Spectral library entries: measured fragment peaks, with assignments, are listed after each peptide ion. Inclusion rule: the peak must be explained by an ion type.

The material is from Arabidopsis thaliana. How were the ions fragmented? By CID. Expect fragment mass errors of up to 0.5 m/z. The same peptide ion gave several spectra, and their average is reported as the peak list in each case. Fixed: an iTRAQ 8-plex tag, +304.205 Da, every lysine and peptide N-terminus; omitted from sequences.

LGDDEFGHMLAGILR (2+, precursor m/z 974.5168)
(418.35,6225) <b1+>
(590.48,3706) <b3+>
(705.43,5224) <b4+>
(773.43,2688) <y7+>
(834.41,3532) <b5+>
(965.34,7680) <precursor-H2O++>
(1114.72,7695) <y10+>
(1175.51,4055) <b8+>
(1243.77,9999) <y11+>
(1244.66,7655) <y11+ 13C>
(1306.67,3762) <b9+>
(1307.65,3537) <b9+ 13C>
(1358.63,9169) <y12+>
(1359.60,7924) <y12+ 13C>
(1473.74,3210) <y13+>
(1530.80,9154) <y14+>
(1531.80,6440) <y14+ 13C>
Match probability: 98%